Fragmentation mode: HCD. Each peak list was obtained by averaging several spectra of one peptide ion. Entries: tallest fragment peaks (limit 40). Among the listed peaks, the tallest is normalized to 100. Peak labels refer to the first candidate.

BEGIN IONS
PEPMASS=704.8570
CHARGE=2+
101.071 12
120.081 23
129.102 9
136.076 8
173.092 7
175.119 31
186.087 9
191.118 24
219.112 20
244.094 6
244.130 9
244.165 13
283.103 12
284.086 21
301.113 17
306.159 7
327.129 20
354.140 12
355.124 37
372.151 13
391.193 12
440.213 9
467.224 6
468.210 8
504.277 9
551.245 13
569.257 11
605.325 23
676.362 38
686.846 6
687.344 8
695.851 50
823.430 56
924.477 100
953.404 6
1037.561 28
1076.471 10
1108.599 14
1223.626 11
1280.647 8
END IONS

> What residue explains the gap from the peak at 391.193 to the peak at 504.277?
The gap equals 113.084 and corresponds to leucine or isoleucine (L/I), which has a residue mass of 113.084.

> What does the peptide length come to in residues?
13 residues.

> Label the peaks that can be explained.
101.071 a_1, 120.081 imm(F), 173.092 int AT, 175.119 y_1, 186.087 b_2, 191.118 int FA-CO, 219.112 int FA, 244.094 int GDA, 283.103 b_3-H2O, 284.086 b_3-NH3, 301.113 b_3, 354.140 b_4-H2O, 355.124 b_4-NH3, 372.151 b_4, 391.193 y_3, 467.224 b_5-H2O, 468.210 b_5-NH3, 504.277 y_4, 569.257 b_6-NH3, 605.325 y_5, 676.362 y_6, 695.851 precursor-H2O 2+, 823.430 y_7, 924.477 y_8, 1037.561 y_9, 1108.599 y_10, 1223.626 y_11, 1280.647 y_12

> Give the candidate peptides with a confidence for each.
QGDALTFATITDR (confidence 0.99)